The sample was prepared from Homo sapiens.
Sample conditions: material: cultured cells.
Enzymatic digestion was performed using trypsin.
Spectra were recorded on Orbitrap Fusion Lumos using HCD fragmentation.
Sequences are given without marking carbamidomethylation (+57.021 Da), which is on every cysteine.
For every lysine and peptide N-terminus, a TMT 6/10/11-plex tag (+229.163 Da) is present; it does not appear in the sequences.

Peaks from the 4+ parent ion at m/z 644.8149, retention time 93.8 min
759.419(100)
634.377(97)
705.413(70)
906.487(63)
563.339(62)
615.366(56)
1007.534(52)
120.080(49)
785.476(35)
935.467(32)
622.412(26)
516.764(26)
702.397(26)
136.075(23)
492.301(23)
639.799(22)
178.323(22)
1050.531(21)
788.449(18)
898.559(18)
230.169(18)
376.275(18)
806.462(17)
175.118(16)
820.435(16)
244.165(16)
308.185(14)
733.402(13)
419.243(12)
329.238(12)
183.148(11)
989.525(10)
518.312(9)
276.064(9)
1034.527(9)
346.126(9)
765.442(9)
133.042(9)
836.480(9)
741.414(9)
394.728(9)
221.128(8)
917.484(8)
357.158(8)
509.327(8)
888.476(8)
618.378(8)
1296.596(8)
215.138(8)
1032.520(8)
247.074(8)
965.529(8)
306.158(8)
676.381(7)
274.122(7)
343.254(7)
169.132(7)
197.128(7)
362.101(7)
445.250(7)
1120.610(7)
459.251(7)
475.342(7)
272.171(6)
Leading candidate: VYAAATEDMDCLTFGSPVLMR
Estimated probability: 99%
Other candidates: none
Modified residues: only the fixed ones; Mass error: -0.7 ppm; Share of listed intensity explained: 70%; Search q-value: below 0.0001; Protein match: Flap endonuclease 1 (FEN1, P39748); Position in protein: 172-192; Taxon: Homo sapiens; Stretches of unproven order: E7-D8, M9-D10
Interpreted peaks: 759.419 is y7, 634.377 is b4, 705.413 is b5, 906.487 is y8, 563.339 is b3, 615.366 is y5, 1007.534 is y9, 120.080 is imm(F), 702.397 is y6, 136.075 is imm(Y), 492.301 is b2, 1050.531 is b8, 788.449 is b6-H2O, 230.169 is intact tag, 806.462 is b6, 175.118 is y1, 308.185 is y5²⁺, 419.243 is y3, 329.238 is b1, 989.525 is y9-H2O, 518.312 is y4, 276.064 is DC internal, 346.126 is TED internal, 133.042 is imm(C(cam)), 741.414 is y7-H2O, 888.476 is y8-H2O, 1296.596 is b10, 215.138 is LT internal, 1032.520 is b8-H2O, 247.074 is DM internal, 306.158 is y2, 274.122 is CL internal, 169.132 is PV-CO internal, 197.128 is PV internal, 362.101 is DMD internal, 1120.610 is y10